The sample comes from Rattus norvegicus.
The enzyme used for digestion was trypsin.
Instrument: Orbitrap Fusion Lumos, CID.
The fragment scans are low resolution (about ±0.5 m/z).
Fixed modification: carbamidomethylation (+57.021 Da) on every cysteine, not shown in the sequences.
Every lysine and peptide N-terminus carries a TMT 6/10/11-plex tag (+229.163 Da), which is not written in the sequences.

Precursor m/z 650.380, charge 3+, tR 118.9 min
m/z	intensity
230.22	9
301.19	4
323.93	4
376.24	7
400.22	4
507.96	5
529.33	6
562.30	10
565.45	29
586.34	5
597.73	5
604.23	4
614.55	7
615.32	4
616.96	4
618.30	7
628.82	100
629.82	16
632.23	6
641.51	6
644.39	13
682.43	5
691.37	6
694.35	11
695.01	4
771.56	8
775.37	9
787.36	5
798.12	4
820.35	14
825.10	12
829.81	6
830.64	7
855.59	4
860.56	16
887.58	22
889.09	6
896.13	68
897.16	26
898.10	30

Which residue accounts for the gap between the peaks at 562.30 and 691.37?
The residue matching the gap of 129.07 is glutamate (E), residue mass 129.04.

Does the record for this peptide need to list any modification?
No, nothing to report.

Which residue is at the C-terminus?
Lysine, symbol K.

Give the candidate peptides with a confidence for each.
1. AVSVAKDEEWK (0.99)

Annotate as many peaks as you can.
565.45: b7++; 820.35: y4; 644.39: precursor-H2O+++; 825.10: y10++; 694.35: b9++; 562.30: y2; 775.37: y9++; 376.24: y1; 691.37: y3; 682.43: y7++; 507.96: b6++; 586.34: b4; 787.36: b10++; 301.19: b1; 400.22: b2

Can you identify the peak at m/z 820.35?
The m/z 820.35 peak is y4, meaning the last 4 residues (EEWK), charge 1+.

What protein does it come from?
Cytochrome P450 3A1 (Cyp3a1, P04800), residues 117 to 127; the same sequence is also encoded elsewhere (other genes: 1).

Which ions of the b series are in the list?
b1, b2, b4, b6, b7, b9 and b10.

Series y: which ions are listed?
y1, y2, y3, y4, y7, y9 and y10.